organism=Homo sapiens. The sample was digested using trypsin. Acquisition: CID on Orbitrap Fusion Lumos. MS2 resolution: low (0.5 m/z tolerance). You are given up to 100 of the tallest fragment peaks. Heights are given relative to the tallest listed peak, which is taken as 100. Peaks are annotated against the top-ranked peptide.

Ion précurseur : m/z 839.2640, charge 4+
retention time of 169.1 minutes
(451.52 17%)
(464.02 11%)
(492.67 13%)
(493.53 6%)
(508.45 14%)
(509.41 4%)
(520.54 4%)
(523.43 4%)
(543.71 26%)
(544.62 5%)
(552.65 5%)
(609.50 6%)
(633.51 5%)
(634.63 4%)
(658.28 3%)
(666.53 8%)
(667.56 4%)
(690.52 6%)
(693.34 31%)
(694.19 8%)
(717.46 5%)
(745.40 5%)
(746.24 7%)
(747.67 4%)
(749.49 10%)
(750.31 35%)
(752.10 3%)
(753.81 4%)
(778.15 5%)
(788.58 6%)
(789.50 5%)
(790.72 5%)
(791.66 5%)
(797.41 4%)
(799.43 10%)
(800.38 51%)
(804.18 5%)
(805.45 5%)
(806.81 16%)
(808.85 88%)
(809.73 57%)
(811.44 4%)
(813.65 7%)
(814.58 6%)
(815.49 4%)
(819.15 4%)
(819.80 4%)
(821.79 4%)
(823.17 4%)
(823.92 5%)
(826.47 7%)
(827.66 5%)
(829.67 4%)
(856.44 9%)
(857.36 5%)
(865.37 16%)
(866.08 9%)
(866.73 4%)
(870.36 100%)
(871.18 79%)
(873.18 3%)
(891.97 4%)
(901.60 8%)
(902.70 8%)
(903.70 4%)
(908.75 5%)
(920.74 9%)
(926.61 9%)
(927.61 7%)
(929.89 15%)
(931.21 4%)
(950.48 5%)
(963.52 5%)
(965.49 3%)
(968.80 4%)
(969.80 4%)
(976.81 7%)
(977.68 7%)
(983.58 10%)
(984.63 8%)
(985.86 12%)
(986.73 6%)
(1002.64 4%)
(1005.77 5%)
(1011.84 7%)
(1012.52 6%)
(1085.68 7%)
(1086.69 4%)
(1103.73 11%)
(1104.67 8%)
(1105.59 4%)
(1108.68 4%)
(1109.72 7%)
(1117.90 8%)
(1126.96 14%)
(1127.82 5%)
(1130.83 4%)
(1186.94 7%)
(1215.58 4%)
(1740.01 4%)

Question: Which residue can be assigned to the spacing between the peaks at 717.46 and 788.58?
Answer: Here the gap is 71.12, a match for alanine (A) with its residue mass of 71.04.

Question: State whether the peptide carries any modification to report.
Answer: Yes - a TMTpro tag on the N-terminus and a TMTpro tag on K27.

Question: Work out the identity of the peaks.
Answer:
508.45,y(2) +GK[TMTpro]
609.50,y(3) +T
666.53,y(4) +G
829.67,y(5) +Y
926.61,y(6) +P
464.02,y(6)(2+)
983.58,y(7) +G
492.67,y(7)(2+)
808.85,y(13)(2+)
865.37,y(14)(2+) +L
985.86,y(16)(2+) +IQ
717.46,b(4)
788.58,b(5) +A
901.60,b(6) +I
1002.64,b(7) +T
1103.73,b(8) +T
749.49,b(12)(2+)
813.65,b(13)(2+) +Q
870.36,b(14)(2+) +L
1085.68,b(8)-H2O
451.52,y(1) or b(6)(2+)
509.41,y(2) iso1
667.56,y(4) iso1
1086.69,b(8)-H2O iso1
1104.67,b(8) iso1

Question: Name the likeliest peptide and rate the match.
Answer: [TMTpro]-EAVLAITTPLAIQLPPVLIIGPYGTGK[TMTpro] (confidence 99%)

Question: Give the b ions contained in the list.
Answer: b4, b5, b6, b7, b8, b12, b13 and b14.